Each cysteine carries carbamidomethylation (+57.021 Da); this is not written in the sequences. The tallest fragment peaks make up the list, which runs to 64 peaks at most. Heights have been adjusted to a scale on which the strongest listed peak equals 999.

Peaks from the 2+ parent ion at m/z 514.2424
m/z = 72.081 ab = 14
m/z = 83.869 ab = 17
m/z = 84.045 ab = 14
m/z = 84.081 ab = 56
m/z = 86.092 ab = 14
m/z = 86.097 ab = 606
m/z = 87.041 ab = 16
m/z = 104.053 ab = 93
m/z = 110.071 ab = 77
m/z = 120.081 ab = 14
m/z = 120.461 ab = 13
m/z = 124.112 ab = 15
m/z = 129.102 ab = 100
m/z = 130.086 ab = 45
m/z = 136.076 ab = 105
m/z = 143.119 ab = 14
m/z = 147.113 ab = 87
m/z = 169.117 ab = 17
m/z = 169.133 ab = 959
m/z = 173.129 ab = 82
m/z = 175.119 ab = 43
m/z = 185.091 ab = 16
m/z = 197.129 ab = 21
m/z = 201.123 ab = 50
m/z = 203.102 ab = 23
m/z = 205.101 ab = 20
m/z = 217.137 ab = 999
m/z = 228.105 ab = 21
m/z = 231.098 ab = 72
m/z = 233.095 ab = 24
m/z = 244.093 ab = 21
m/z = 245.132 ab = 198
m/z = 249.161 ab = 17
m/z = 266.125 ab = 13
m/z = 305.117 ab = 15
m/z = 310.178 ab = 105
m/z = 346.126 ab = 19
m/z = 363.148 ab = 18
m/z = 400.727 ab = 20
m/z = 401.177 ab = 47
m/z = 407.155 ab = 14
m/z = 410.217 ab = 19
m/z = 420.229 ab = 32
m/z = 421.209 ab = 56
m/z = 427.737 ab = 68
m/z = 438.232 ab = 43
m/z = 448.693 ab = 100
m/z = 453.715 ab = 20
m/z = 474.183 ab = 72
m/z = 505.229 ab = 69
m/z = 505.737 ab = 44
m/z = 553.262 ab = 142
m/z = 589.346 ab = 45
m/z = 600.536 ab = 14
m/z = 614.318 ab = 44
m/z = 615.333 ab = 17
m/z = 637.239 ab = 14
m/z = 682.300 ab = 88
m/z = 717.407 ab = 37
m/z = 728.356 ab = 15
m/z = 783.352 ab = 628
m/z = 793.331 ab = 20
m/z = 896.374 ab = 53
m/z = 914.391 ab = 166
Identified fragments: y1 147.113, y2 310.178, y3 438.232, y4 553.262, y5 682.300, y6 783.352, y7 914.391, b2 245.132, y1-H2O 129.102, y1-NH3 130.086, y3-NH3 421.209, y7-H2O 896.374, y7-H2O^2 448.693, a2 217.137, int. TE-CO 203.102, int. MT-CO 205.101, int. TE 231.098, int. MT 233.095, int. DQ 244.093, int. TED 346.126, int. DQY 407.155, int. TEDQ 474.183, imm(E-H2O) 84.045, imm(K-NH3) 84.081, imm(L/I) 86.097, imm(M) 104.053, imm(Y) 136.076
Best candidate: LMTEDQYK
Conf.: 0.99
Close rivals: none found
Molecular formula: C44H70N10O16S; Precursor mass error: +1.0 ppm; Share of listed intensity explained: 66%; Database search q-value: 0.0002; From protein: Glycine cleavage system H protein (PSYICH_LOCUS9288, A0A9P0GCI5); Position in protein: 148-155; Stretches of unproven order: none

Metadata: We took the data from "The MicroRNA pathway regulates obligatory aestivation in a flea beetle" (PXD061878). Sample organism: Psylliodes chrysocephalus. Sample details: material: whole body, adult females (pool of 4). Enzyme used for proteolysis: trypsin. Spectra were acquired by HCD fragmentation; the instrument was Q Exactive.